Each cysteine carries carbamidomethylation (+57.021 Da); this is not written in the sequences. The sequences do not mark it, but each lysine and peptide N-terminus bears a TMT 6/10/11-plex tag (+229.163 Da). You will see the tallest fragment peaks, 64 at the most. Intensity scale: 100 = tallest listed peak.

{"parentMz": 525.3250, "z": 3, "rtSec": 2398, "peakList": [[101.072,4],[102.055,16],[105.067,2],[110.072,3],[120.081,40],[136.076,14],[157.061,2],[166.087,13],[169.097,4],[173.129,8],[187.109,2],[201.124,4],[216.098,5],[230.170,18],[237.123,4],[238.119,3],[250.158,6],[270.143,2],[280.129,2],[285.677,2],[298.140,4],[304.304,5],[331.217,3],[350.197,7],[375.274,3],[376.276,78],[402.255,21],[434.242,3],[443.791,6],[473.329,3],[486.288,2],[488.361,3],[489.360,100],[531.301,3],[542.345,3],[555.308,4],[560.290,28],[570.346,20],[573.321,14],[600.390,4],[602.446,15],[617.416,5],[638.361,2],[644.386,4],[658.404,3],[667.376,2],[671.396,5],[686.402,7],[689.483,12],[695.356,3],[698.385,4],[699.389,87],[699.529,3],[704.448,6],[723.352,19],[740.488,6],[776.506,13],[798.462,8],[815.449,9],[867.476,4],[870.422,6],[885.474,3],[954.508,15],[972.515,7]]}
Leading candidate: TAPAEVSSIIK
Confidence: firm, 99%
Other contenders: none
PTMs: only the fixed ones | Precursor error: +2.5 ppm | Explained intensity: 62% | Cleavages seen: 9 of 10 | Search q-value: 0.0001 | Neutral mass: 1572.953 Da | Order not shown by the fragments: P3-A4
Identified fragments: 102.055 [immonium E] | 169.097 [internal-AP] | 173.129 [internal-SI-CO] | 187.109 [internal-VS] | 201.124 [internal-SI] | 230.170 [cleaved tag] | 280.129 [internal-PAE-H2O] | 298.140 [internal-PAE] | 331.217 [b1] | 376.276 [y1] | 402.255 [b2] | 489.360 [y2] | 570.346 [b4] | 602.446 [y3] | 671.396 [a5] | 689.483 [y4] | 699.389 [b5] | 776.506 [y5] | 798.462 [b6] | 867.476 [b7-H2O] | 954.508 [b8-H2O] | 972.515 [b8]

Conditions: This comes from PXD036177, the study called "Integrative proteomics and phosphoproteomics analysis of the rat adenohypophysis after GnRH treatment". The sample comes from Rattus norvegicus. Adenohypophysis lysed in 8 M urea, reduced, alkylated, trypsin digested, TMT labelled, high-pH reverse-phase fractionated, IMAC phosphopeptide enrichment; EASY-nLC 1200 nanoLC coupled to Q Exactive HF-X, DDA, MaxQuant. The sample: material: adenohypophysis; multiplexed conditions: negative control and GnRH (gonadorelin) treated. For digestion, trypsin was used. Peptides were fragmented with HCD.